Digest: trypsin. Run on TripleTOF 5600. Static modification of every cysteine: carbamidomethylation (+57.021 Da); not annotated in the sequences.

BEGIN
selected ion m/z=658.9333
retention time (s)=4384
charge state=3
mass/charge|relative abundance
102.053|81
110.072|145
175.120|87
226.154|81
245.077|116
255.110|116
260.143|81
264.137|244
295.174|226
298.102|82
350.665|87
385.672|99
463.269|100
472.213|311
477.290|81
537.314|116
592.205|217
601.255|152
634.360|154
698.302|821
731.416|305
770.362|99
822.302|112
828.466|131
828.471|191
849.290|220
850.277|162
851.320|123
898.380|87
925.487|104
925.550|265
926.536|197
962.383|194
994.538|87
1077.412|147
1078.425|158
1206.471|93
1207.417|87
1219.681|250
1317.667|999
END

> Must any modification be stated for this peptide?
Yes, list deamidation on Q12.

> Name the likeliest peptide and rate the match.
1. DRCCQELDEAPQ[Deamidated]HCR - 0.98

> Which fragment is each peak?
imm. H	110.07
y1	175.12
b2-17	255.11
y3	472.21
b4	592.21
y4	601.26
y5	698.30
b6	849.29
y7	898.38
b7	962.38
b8	1077.41
b8 isotope	1078.43
b9	1206.47

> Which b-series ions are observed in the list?
b4, b6, b7, b8 and b9.

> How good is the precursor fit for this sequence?
+0.1 ppm, based on a calculated m/z of 658.9332.

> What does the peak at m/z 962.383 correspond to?
The annotation at m/z 962.383 is b7, which stands for the first 7 residues (DRCCQEL), charge 1+.